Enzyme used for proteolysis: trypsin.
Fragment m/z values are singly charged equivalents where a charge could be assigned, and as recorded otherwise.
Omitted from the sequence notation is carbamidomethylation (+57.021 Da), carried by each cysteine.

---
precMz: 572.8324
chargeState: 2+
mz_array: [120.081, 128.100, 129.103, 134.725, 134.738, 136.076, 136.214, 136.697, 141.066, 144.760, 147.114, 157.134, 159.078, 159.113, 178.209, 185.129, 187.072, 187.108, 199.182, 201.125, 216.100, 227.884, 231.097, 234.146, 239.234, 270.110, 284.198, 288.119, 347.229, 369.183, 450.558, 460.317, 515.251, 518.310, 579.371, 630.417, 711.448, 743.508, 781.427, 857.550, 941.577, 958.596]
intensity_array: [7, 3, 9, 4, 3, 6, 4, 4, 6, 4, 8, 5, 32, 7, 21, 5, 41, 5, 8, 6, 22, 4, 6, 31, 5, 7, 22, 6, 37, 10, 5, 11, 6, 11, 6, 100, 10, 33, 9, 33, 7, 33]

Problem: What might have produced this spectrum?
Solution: GETNLGLILSK, 0.99

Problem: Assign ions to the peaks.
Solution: 147.114 (y(1)), 234.146 (y(2)), 347.229 (y(3)), 460.317 (y(4)), 630.417 (y(6)), 743.508 (y(7)), 857.550 (y(8)), 958.596 (y(9)), 187.072 (b(2)), 288.119 (b(3)), 515.251 (b(5)), 129.103 (y(1)-H2O), 941.577 (y(9)-NH3), 270.110 (b(3)-H2O), 159.078 (a(2)), 201.125 (internal LS), 216.100 (internal TN), 231.097 (internal ET), 284.198 (internal LGL)

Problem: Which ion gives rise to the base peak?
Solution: The m/z 630.417 peak is y(6), meaning the last 6 residues (GLILSK), charge 1+.

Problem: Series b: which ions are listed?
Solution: b2, b3 and b5.

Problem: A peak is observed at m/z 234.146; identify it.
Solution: The peak at m/z 234.146 is assigned to y(2), which represents the last 2 residues (SK), charge 1+.

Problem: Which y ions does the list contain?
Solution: y1, y2, y3, y4, y6, y7, y8 and y9.